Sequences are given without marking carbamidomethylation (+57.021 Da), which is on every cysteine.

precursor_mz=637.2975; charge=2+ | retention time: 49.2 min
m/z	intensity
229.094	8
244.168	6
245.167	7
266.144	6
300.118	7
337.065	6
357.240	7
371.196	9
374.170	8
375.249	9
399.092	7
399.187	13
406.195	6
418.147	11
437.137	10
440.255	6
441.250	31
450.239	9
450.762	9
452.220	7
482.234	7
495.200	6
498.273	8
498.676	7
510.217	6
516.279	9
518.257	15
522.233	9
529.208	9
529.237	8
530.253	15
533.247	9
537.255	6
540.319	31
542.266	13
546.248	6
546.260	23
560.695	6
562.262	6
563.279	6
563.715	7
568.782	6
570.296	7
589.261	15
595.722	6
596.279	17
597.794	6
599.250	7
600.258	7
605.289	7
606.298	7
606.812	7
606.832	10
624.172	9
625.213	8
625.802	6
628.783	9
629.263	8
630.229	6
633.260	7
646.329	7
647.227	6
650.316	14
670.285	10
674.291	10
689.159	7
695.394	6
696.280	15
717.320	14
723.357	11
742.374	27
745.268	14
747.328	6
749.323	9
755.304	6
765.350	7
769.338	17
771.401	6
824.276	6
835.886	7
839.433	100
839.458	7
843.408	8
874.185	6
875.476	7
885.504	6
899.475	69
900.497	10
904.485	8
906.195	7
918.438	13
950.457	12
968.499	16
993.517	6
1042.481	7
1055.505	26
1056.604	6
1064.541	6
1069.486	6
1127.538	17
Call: M(+15.99)ASEPSDVFFK
Assignment confidence: good
Mods: oxidation on M1 | Error: +8.5 ppm | Explained intensity: 27% | Bonds covered: 5 of 10 | Stretches of unproven order: M1-A2, S3-E4, S6-D7, F9-K11
What each peak is:
- 300.118: internal PSD
- 399.187: internal PSDV
- 441.250: y3
- 540.319: y4
- 546.260: internal PSDVF
- 628.783: prec-NH3^2
- 742.374: y6
- 769.338: b8-CH4SO
- 839.433: y7
- 950.457: y8-H2O
- 1055.505: y9

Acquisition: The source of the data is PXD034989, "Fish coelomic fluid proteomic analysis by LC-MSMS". Proteolytic enzyme: trypsin. The data come from timsTOF Pro.